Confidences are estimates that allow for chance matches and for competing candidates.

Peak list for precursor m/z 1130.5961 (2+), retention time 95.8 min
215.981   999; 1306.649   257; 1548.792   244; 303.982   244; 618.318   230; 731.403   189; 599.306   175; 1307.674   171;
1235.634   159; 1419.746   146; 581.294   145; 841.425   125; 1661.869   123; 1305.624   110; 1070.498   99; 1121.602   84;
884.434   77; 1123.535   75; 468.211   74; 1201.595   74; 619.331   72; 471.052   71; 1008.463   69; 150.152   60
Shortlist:
#1 EVEQLIELANYQVLSQQQK (highly likely)
Elemental formula: C99H162N26O34
Theoretical neutral mass: 2259.1747 Da
Observed mass: 2259.178 Da
Order not fixed by the main ion series: E1-L5, L8-A9, Y11-V13, S15-K19
Peak assignments:
468.21 b4-H2O
581.29 b5-H2O
599.31 b5
618.32 y5
731.40 y6
841.43 b7
1121.60 y9
1235.63 y10
1419.75 y12
1548.79 y13
1661.87 y14

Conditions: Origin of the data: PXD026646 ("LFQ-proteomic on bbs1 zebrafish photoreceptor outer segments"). Derived from Danio rerio. Recorded for this sample: material: photoreceptor outer segments (retina); genotype: bbs1 knockout; time: adult, 5 months; extract: sucrose gradient enriched outer segments. The proteins were cleaved with trypsin. Precursors were fragmented using HCD; instrument: Q Exactive HF.